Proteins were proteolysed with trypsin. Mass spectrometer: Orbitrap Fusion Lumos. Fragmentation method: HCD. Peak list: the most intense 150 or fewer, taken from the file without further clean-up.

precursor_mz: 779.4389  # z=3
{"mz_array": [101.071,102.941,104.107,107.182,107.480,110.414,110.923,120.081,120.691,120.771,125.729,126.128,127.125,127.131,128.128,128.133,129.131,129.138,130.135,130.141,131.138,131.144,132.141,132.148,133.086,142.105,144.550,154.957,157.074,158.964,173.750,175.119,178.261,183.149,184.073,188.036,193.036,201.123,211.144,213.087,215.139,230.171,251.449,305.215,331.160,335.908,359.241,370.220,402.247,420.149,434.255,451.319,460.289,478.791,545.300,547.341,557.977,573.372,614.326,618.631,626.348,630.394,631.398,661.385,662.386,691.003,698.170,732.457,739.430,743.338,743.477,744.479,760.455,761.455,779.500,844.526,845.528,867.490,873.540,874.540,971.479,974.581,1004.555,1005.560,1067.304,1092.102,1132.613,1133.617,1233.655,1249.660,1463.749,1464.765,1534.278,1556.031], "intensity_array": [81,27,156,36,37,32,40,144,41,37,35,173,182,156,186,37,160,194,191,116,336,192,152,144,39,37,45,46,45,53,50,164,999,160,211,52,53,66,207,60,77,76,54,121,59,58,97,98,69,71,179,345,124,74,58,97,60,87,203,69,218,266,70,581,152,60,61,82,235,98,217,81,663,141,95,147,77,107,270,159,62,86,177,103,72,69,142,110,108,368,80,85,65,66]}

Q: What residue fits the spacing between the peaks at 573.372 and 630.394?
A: Subtraction gives 57.022, which matches the residue mass of glycine (G) (57.021).

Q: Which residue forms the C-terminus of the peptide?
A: The residue is arginine (R).

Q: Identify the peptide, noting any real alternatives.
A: (+304.21)-ELNVITETQC(+57.02)TLGLTALR
Estimated confidence: probable, 90%

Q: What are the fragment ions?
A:
760.455 → b(4)
661.385 → b(3)
131.138 → reporter
873.540 → b(5)
630.394 → y(6)
743.477 → y(7)
129.138 → reporter
131.144 → reporter
130.135 → reporter
128.128 → reporter
127.125 → reporter
434.255 → b(1)
1004.555 → y(9)
126.128 → reporter
175.119 → y(1)
129.131 → reporter
874.540 → b(5) iso1
127.131 → reporter
662.386 → b(3) iso1
132.141 → reporter
844.526 → y(8)
132.148 → reporter
1132.613 → y(10)
761.455 → b(4) iso1
460.289 → y(4)
305.215 → intact tag
130.141 → reporter
1133.617 → y(10) iso1
1233.655 → y(11)
1005.560 → y(9) iso1
359.241 → y(3)
547.341 → b(2)
573.372 → y(5)
974.581 → b(6)
732.457 → a(4)
744.479 → y(7) iso1
101.071 → imm(Q)
1463.749 → y(13)
845.528 → y(8) iso1
631.398 → y(6) iso1
128.133 → reporter
Likely co-fragmented peptide: (+304.21)-SSFLQAVSQLEVEPDINR, 3+, precursor 779.42. Ions: y(3) 402.247, y(5) 614.326, b(3) 626.348, b(4) 739.430, b(5) 867.490, y(8) 971.479